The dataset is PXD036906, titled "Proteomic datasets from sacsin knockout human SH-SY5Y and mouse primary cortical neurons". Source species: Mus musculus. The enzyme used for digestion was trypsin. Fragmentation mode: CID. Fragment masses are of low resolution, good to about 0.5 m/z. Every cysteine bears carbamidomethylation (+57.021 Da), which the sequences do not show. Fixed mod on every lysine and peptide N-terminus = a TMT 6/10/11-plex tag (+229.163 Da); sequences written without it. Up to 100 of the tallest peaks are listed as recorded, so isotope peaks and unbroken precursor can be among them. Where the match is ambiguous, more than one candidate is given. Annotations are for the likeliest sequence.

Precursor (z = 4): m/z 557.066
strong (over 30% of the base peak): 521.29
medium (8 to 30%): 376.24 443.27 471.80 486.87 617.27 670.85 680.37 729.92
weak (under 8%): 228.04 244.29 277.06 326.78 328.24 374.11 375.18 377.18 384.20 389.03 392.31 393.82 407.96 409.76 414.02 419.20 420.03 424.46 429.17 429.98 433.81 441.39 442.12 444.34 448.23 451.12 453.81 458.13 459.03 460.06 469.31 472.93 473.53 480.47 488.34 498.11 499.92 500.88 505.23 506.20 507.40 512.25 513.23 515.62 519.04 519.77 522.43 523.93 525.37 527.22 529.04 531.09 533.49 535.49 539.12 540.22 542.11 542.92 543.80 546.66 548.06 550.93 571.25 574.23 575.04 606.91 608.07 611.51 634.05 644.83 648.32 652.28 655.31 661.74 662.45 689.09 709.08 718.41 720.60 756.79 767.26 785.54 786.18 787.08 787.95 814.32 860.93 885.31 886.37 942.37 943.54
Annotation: 376.24 is y1+ +K, 505.23 is y2+ +E, 652.28 is y3+ +F, 326.78 is y3++, 384.20 is y4++ +D, 542.92 is y7++ +FAV, 670.85 is y9++ +QQ, 885.31 is b6+, 443.27 is b6++, 507.40 is b7++ +Q, 644.83 is b9++ +QF, 680.37 is b10++ +A, 729.92 is b11++ +V, 377.18 is y1+ iso1, 506.20 is y2+ iso1, 886.37 is b6+ iso1
Putative peptide: ALLQMVQQFAVDFEK [near certain, 99%]
Calculated monoisotopic mass: 2224.2332 Da | Backbone bonds with an ion: 9 of 14 | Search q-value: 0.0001 | Neutral mass: 2224.235 Da | Residues the ladder does not order: A1-V6